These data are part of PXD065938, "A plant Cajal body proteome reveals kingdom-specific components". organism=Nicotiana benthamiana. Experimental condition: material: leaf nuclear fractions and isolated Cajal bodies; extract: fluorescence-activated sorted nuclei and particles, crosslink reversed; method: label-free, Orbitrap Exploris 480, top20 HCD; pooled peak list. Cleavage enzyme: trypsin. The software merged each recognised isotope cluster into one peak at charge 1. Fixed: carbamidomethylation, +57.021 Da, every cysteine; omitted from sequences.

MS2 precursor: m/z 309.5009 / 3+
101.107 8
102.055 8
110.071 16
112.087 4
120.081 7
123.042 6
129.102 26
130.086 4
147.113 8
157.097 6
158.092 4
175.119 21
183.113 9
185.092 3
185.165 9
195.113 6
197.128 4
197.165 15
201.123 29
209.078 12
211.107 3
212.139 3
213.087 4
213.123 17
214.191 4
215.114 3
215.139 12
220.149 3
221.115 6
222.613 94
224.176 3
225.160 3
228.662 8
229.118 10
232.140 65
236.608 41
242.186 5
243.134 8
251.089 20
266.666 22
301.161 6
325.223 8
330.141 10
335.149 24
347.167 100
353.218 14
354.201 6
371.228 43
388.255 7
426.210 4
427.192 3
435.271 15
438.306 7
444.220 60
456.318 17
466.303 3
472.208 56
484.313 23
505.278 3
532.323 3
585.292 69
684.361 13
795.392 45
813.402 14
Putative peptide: IELVHCR
Confidence: 0.90
Mods: only the fixed ones | Precursor error: +0.5 ppm | Intensity explained: 24% | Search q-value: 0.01 | Neutral mass: 925.481 Da | Residues the ladder does not order: L3-V4
Explained peaks:
mz,ion
175.119,y1+
335.149,y2+
472.208,y3+
236.608,y3++
684.361,y5+
813.402,y6+
243.134,b2+
158.092,y1-NH3+
795.392,y6-H2O+
215.139,a2+
102.055,Imm-E
110.071,Imm-H
112.087,Imm-R-NH3